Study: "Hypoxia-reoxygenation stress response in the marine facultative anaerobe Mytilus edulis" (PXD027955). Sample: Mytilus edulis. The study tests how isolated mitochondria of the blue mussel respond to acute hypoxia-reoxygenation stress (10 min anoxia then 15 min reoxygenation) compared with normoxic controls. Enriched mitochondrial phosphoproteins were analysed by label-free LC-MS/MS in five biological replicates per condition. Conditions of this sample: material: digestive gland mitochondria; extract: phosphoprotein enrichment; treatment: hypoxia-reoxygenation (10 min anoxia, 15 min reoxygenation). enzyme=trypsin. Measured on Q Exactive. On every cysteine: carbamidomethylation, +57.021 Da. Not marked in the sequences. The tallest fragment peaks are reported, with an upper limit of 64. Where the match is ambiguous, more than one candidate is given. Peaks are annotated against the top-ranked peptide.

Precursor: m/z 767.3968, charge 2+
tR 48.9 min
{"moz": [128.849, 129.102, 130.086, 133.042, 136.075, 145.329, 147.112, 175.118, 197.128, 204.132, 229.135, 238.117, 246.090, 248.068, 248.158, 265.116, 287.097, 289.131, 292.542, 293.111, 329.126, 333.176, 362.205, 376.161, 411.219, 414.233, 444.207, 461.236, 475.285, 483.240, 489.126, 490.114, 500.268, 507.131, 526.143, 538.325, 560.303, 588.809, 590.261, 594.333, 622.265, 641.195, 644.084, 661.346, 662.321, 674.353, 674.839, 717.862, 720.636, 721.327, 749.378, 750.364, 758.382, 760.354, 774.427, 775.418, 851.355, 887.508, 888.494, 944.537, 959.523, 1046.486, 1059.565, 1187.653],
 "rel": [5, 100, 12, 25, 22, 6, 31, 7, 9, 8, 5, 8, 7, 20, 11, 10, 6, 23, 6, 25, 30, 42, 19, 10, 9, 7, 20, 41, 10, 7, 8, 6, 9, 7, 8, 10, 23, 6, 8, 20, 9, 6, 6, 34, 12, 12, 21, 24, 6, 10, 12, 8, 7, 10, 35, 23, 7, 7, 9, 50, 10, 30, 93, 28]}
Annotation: 147.112 [y1], 333.176 [y3], 461.236 [y4], 560.303 [y5], 661.346 [y6], 774.427 [y7], 887.508 [y8], 944.537 [y9], 1059.565 [y10], 1187.653 [y11], 594.333 [y11++], 674.353 [y12++], 717.862 [y13++], 590.261 [b5], 760.354 [b7], 129.102 [y1-H2O], 130.086 [y1-NH3], 444.207 [y4-NH3], 329.126 [b3-H2O], 758.382 [precursor-H2O++], 248.068 [internal-SC], 289.131 [internal-CK], 376.161 [internal-SCK], 414.233 [internal-KDGI], 133.042 [immonium C(cam)]
Call: VSCKDGILTVQGEK - 99%
Mass error: -5.1 ppm
Intensity explained: 64%
Cleavages seen: 12 of 13
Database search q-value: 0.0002
From protein: SHSP domain-containing protein (MEDL_36713, A0A8S3SYN5)
Species: Mytilus edulis
Observed mass: 1532.779 Da